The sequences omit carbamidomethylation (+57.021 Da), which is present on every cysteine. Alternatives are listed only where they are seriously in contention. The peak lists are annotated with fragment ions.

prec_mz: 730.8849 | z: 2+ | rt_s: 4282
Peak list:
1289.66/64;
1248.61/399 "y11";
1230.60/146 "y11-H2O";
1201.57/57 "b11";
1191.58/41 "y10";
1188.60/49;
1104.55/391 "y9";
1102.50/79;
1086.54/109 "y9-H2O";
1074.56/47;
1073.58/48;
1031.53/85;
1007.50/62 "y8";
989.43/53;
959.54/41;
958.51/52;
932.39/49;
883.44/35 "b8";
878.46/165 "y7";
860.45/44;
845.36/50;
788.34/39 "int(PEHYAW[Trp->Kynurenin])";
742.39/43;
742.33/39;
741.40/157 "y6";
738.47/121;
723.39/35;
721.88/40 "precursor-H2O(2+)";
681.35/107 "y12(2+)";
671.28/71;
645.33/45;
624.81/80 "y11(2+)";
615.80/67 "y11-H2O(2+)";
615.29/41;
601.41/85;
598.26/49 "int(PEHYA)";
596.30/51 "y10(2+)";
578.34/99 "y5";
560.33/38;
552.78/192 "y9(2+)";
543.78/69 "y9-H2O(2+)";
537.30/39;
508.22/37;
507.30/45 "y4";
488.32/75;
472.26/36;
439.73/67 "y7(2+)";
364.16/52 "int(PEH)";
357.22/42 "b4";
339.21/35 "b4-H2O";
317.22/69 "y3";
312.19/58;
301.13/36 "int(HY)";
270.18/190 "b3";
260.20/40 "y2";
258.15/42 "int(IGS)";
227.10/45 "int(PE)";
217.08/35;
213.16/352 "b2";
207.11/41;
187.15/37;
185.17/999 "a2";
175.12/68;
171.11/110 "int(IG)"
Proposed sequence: VIGSPEHYAW[Trp->Kynurenin]GIK - 90%
Mods: oxidation to kynurenine on W10; Monoisotopic mass: 1459.7460 Da; Neutral mass: 1459.755 Da; Residues the ladder does not order: I12-K13

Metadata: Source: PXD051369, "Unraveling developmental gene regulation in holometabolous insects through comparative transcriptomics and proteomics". This one is from Bombyx mori. Conditions of this sample: material: whole animal; time: egg, freshly laid (white); stage: egg. Digested with trypsin. Instrument: Orbitrap Exploris 480 (fragmentation by HCD).